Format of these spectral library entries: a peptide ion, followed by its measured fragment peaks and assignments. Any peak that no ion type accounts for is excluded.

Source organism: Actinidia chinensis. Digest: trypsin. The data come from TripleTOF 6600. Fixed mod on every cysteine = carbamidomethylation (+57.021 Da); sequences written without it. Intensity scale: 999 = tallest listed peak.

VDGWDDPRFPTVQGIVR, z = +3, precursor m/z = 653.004
- 120.082   100 F immonium
- 159.090   125 W immonium
- 199.108   50 int. PT
- 215.101   276 b2
- 244.106   75 int. GW
- 272.120   75 b3
- 346.174   50 int. FPT
- 444.289   100 y4
- 572.359   75 y5
- 688.247   100 b6
- 692.900   100 y12²⁺
- 750.400   401 y13²⁺
- 843.434   75 y14²⁺
- 1269.743   999 y11
- 1742.902   783 y15
- 1857.931   401 y16
How sure: 99%